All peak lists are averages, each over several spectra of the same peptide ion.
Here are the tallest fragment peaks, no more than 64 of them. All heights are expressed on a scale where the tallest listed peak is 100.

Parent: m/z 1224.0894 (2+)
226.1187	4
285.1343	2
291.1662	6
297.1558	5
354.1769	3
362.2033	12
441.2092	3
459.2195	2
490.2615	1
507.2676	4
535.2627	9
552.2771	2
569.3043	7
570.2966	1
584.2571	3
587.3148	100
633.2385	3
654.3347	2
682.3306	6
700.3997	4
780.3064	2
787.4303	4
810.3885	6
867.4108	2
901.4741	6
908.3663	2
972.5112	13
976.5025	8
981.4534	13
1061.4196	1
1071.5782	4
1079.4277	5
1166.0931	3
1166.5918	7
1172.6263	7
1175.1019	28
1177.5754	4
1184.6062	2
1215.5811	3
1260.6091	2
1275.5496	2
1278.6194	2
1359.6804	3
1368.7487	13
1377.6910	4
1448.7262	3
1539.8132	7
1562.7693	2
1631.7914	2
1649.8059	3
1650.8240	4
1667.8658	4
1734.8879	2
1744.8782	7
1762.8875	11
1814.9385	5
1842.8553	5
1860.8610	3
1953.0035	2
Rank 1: SQT(+79.97)VHFQGNPVTVANSIPQAGSK
Estimated probability: 65%
Could also be: S(+79.97)QTVHFQGNPVTVANSIPQAGSK - 35%
The site of the modification is ambiguous.
Taxon: Escherichia coli
Labelled peaks for the first candidate: int PQ at 226.1187, int HF at 285.1343, y3 at 291.1662, int PQA at 297.1558, int PQAG at 354.1769, y4 at 362.2033, int PQAGS at 441.2092, y5 at 490.2615, b5-H3PO4 at 535.2627, y6-H2O at 569.3043, y6 at 587.3148, b5 at 633.2385, b6-H3PO4 at 682.3306, y7 at 700.3997, b6 at 780.3064, y8 at 787.4303, b7-H3PO4 at 810.3885, b8-H3PO4 at 867.4108, y9 at 901.4741, b7 at 908.3663, y10 at 972.5112, y19^2 at 976.5025, b9-H3PO4 at 981.4534, b9-H2O at 1061.4196, y11 at 1071.5782, b9 at 1079.4277, y12 at 1172.6263, parent-H3PO4^2 at 1175.1019, b11-H3PO4 at 1177.5754, parent-NH3^2 at 1215.5811, b11 at 1275.5496, b12-H3PO4 at 1278.6194, y14 at 1368.7487, b13-H3PO4 at 1377.6910, b14-H3PO4 at 1448.7262, y16 at 1539.8132, b15-H3PO4 at 1562.7693, b16-H3PO4 at 1649.8059, b16-H3PO4 iso1 at 1650.8240, y17 at 1667.8658, b17-H3PO4 at 1762.8875, y18 at 1814.9385, b17-H2O at 1842.8553, b17 at 1860.8610

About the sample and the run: Origin (species): Escherichia coli. Fragmentation by HCD.